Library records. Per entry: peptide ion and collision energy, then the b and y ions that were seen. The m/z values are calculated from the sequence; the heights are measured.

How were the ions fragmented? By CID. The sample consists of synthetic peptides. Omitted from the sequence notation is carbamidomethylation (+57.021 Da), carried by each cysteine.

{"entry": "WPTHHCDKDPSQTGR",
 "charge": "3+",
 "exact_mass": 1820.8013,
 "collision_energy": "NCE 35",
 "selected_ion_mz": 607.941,
 "moz": [645.33,589.25,818.37,769.84,323.17,760.36,650.79,719.32,531.73,582.26,548.28,502.24,444.73,461.25,934.36,467.68,819.34,522.25,385.19,888.45,333.19,681.29,824.35,1177.48,659.30,745.32,284.14,380.68,637.77,410.17,1062.46,1163.51,232.14,175.12,330.16,1003.48,231.13,1300.57],
 "rel": [999,679,242,240,195,194,178,170,161,160,116,95,84,60,53,42,40,36,35,32,30,29,27,26,24,23,20,16,15,13,11,10,9,9,8,7,6,3],
 "assignment": ["y6","b9^2","y14^2","y13^2","y6^2","y7","y11^2","y12^2","b8^2","y10^2","y5","y9^2","y8^2","y4","b7","b7^2","b6","b4","b3","y8","y3","b11^2","b14^2","b9","b5","b12^2","b2","y7^2","b10^2","b6^2","b8","y10","y2","y1","b5^2","y9","y4^2","y11"]}

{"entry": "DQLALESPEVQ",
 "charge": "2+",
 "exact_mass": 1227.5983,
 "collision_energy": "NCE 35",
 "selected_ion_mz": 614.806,
 "moz": [1082.54,670.34,559.27,541.30,688.31,472.24,757.37,357.18,428.21,244.09,872.44,801.40,983.47,985.52,854.43,246.14,375.19,1113.58],
 "rel": [999,945,855,663,278,195,186,153,127,112,110,101,74,52,48,31,15,3],
 "assignment": ["b10","b6","y5","b5","y6","y4","b7","b3","b4","b2","y8","y7","b9","y9","b8","y2","y3","y10"]}

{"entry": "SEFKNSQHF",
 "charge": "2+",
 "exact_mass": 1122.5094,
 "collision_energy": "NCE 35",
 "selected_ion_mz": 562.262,
 "moz": [454.22,479.72,632.28,821.38,303.15,760.37,907.44,518.24,217.08,380.69,606.29,364.15,958.44,431.20,492.25,693.32,166.09,347.16,316.64],
 "rel": [999,619,269,208,188,164,161,129,119,69,68,48,28,21,20,17,12,3,1],
 "assignment": ["y7^2","b8^2","y5","b7","y2","y6","y7","y4","b2","y6^2","b5","b3","b8","y3","b4","b6","y1","b6^2","y5^2"]}

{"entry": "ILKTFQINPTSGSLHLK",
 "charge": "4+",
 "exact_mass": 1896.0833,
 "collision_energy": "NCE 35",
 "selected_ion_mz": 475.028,
 "moz": [557.65,595.34,371.22,527.29,741.43,583.83,389.56,199.13,227.18,731.45,654.39,366.23,528.32,456.32,313.85,597.37,422.77,771.92,351.86,170.78,397.26,421.74,844.53,470.27,578.84,647.86,603.39,260.20,327.70,355.27,842.47,510.34,939.53,479.79,958.57,819.45,432.24,299.19,302.20,721.39,147.11,622.36,481.26,650.87,1053.57,218.80,694.38,1387.76,892.51,178.14],
 "rel": [999,569,357,316,286,241,168,156,121,119,117,83,82,63,62,55,52,46,42,39,39,37,35,33,33,30,27,26,25,24,23,23,22,18,15,14,14,13,11,9,8,7,6,5,3,3,2,1,1,1],
 "assignment": ["y15^3","y16^3","y7^2","y10^2","y7","y11^2","y11^3","y3^2","b2","b6","y6","b6^2","b9^2","b4","y9^3","y5","b7^2","y14^2","y10^3","y4^3","y3","y8^2","b7","y9^2","b10^2","y12^2","b5","y2","y6^2","b3","y8","y4","y9","b8^2","b8","b15^2","y12^3","y5^2","b5^2","y13^2","y1","b11^2","y13^3","b12^2","y10","y6^3","b13^2","b13","y16^2","b3^2"]}

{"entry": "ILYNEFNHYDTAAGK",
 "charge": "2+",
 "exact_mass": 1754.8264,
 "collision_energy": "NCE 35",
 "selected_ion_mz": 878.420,
 "moz": [765.34,1123.52,1309.58,821.88,976.45,862.41,725.35,683.80,447.26,1552.71,1366.60,1031.49,562.26,562.28,1252.56,1194.56,1481.67,1529.67,1609.73,275.17,633.32,346.21,1410.63,504.28,780.39,390.24,741.34,805.37,894.44,705.82,655.30,488.73,516.25,363.18,431.71,1642.75],
 "rel": [999,372,282,279,275,269,246,241,227,185,147,147,135,135,117,114,108,97,74,55,47,46,40,33,29,26,25,24,22,17,11,8,6,3,1,1],
 "assignment": ["y13^2","y10","b10","y14^2","y9","y8","y7","y12^2","y5","b13","y12","b8","y10^2","y6","y11","b9","b12","y13","b14","y3","b5","y4","b11","b4","b6","b3","b12^2","b14^2","b7","b11^2","b10^2","y9^2","b8^2","y7^2","y8^2","y14"]}